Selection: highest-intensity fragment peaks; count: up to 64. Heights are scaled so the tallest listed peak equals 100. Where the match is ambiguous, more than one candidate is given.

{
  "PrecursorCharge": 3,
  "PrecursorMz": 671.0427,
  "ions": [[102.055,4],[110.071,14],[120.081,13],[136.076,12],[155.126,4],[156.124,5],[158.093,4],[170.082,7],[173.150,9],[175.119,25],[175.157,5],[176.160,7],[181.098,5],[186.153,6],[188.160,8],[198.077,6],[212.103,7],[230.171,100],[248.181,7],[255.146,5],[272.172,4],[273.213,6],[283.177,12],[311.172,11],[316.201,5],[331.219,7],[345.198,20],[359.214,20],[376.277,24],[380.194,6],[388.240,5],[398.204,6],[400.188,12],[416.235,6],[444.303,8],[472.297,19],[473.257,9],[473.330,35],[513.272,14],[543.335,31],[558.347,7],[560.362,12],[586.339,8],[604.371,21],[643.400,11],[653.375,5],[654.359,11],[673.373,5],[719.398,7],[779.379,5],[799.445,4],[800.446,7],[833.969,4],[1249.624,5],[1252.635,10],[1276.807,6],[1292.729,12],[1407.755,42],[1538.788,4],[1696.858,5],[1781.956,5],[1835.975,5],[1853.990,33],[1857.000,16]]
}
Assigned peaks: 376.277 is y1 +K(tmt), 473.330 is y2 +P, 604.371 is y3 +M, 719.398 is y4 +D, 833.969 is y11++, 345.198 is b1 +(tmt)-D, 416.235 is b2 +A, 473.257 is b3 +G, 586.339 is b4 +L, 673.373 is b5 +S, 1292.729 is b8 +FK(tmt)D, 1407.755 is b9 +D, 1538.788 is b10 +M, 388.240 is a2, 558.347 is a4, 120.081 is Imm-F, 230.171 is whole tag
Best candidate: (tmt)-DAGLSFK(tmt)DDMPK(tmt)
Confidence: 99%
Chemical formula: C81[13C]12H150N17[15N]3O26S; Precursor error: -0.1 ppm; Intensity explained: 42%; Bond coverage: 9 of 11; From protein: Pre-mRNA-splicing factor RBM22 (RBM22, Q9NW64); Species: Homo sapiens; Measured neutral mass: 2010.106 Da

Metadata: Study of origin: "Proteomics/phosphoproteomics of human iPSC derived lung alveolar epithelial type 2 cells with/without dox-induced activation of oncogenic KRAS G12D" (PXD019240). The analysed material came from Homo sapiens. Sample conditions: strain: iPSC line with NKX2-1 GFP and SFTPC tdTomato reporters; material: iPSC-derived alveolar epithelial type 2 cells; genotype: doxycycline-inducible KRAS G12D in AAVS1; extract: whole proteome; tmt mix: doxycycline vs vehicle. Enzymatic digestion was performed using trypsin. Spectrometer: Q Exactive HF-X. Charge deconvolution was applied to those fragments whose charge was readable.